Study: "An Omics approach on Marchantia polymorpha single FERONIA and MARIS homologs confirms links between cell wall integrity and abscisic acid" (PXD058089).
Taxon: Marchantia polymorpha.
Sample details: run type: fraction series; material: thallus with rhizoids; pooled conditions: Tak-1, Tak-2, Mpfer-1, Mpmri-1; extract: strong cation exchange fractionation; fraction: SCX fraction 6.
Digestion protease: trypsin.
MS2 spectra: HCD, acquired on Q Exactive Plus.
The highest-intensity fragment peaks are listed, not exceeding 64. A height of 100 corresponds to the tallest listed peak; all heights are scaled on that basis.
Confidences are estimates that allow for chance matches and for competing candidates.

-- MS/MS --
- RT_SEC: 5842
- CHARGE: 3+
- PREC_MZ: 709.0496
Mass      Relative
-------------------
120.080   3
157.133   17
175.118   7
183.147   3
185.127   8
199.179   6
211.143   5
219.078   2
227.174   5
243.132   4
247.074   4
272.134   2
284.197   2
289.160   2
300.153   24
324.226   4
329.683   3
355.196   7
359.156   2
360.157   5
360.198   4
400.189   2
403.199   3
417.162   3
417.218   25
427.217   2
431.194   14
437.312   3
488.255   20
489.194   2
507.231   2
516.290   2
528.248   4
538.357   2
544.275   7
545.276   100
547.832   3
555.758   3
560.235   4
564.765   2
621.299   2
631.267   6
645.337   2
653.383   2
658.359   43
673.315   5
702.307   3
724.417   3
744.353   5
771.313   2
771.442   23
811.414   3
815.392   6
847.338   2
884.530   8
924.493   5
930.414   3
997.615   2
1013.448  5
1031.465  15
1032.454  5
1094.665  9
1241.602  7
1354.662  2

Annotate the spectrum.
175.118,y1
289.160,y2
360.198,y3
417.218,y4
488.255,y5
545.276,y6
658.359,y7
329.683,y7^2
771.442,y8
884.530,y9
997.615,y10
1094.665,y11
547.832,y11^2
185.127,b2
300.153,b3
431.194,b4
544.275,b5
673.315,b6
744.353,b7
815.392,b8
930.414,b9
1031.465,b10
1241.602,b12
272.134,y2-NH3
400.189,y4-NH3
528.248,y6-NH3
1013.448,b10-H2O
157.133,a2
403.199,a4
183.147,internal-PL-CO
199.179,internal-LL-CO
211.143,internal-PL
219.078,internal-DM-CO
227.174,internal-LL
243.132,internal-IE
247.074,internal-DM
284.197,internal-LIG
324.226,internal-PLL
359.156,internal-AADT
360.157,internal-IDM
427.217,internal-DTPL
437.312,internal-PLLL
489.194,internal-DMIE

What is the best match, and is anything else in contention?
AIDMIEAADTPLLLIGAGANR
Probability: 0.99

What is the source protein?
NADP-dependent glyceraldehyde-3-phosphate dehydrogenase (Mp_1g26970, A0AAF6AUQ1), residues 191 to 211 (shared; other genes: 1).

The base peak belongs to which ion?
The signal at m/z 545.276 corresponds to y6, namely the last 6 residues (GAGANR), charge 1+.